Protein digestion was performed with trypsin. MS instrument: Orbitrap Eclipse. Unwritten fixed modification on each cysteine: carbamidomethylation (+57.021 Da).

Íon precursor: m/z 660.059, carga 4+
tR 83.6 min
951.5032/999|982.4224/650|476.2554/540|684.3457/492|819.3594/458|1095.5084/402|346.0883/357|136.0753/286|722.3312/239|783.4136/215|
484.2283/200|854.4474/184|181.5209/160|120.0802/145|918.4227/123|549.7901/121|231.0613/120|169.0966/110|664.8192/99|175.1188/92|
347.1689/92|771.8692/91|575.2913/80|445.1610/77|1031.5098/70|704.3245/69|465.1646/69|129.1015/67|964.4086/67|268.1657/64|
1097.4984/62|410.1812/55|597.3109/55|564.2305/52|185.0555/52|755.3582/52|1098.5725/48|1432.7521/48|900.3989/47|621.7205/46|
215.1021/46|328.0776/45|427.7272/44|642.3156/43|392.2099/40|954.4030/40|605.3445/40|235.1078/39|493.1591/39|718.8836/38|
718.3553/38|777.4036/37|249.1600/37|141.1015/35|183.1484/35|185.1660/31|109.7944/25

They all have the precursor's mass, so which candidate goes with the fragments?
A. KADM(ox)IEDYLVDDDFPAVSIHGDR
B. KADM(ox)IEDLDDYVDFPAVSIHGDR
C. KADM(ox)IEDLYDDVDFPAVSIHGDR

Answer: A
Count the b and y ions that match: 22 for A, 17 for B and 19 for C.

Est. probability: 99%
Fragment annotation:
m/z 120.0802: F immonium
m/z 136.0753: Y immonium
m/z 141.1015: internal PA-CO
m/z 169.0966: internal PA
m/z 175.1188: y1
m/z 215.1021: internal VD
m/z 231.0613: internal DD
m/z 268.1657: internal PAV
m/z 346.0883: internal DDD
m/z 347.1689: y3
m/z 392.2099: y7^2
m/z 410.1812: b7^2
m/z 427.7272: y8^2
m/z 445.1610: internal VDDD
m/z 476.2554: y9^2
m/z 484.2283: y4
m/z 493.1591: internal DDDF
m/z 549.7901: y10^2
m/z 575.2913: b5
m/z 597.3109: y5
m/z 605.3445: internal PAVSIH
m/z 664.8192: y12^2
m/z 684.3457: y6
m/z 704.3245: b6
m/z 722.3312: y13^2
m/z 755.3582: b7-CH4SO
m/z 771.8692: y14^2
m/z 783.4136: y7
m/z 819.3594: b7
m/z 854.4474: y8
m/z 918.4227: b8-CH4SO
m/z 951.5032: y9
m/z 964.4086: b8-H2O
m/z 982.4224: b8
m/z 1031.5098: b9-CH4SO
m/z 1095.5084: b9
m/z 1098.5725: y10